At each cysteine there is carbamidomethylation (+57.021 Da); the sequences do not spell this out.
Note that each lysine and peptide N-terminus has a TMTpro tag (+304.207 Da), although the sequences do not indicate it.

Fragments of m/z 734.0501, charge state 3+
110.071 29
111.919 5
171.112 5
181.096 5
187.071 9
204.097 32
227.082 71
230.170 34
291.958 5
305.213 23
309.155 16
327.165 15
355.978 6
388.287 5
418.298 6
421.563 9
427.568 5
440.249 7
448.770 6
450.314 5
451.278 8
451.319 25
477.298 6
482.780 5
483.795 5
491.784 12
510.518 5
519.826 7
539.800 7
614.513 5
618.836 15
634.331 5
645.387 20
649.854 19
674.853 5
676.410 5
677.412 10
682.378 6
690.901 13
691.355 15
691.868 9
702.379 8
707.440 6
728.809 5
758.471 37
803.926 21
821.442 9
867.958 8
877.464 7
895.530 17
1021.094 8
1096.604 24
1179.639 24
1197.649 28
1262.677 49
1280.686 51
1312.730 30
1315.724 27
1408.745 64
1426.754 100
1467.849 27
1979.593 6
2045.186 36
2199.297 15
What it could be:
  TAPALHSNTTQPTQLMAN, probability 99%
Elemental formula: C87[13C]7H155N25[15N]2O31S
Precursor mass error: +0.3 ppm
Share of listed intensity explained: 51%
Cleavages seen: 10 of 17
Order not shown by the fragments: T1-A2, P3-A4, P12-M16, A17-N18
Peak labels:
imm(H)	110.071
y2-NH3+	187.071
y2+	204.097
tag ion	305.213
internal TQP-H2O	309.155
internal TQP	327.165
internal PTQL	440.249
b2+	477.298
b7-H2O++	482.780
b7++	491.784
b8-H2O++	539.800
b4+	645.387
b10++	649.854
b5+	758.471
b13-H2O++	803.926
b14-H2O++	867.958
b6+	895.530
b8+	1096.604
b9-H2O+	1179.639
b9+	1197.649
b10-H2O+	1280.686
b11-H2O+	1408.745
b11+	1426.754

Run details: Proteins were proteolysed with trypsin. The measurements were made on Orbitrap Exploris 480. The peak lists were processed by MaxQuant, which moves fragments of known charge to their 1+ m/z.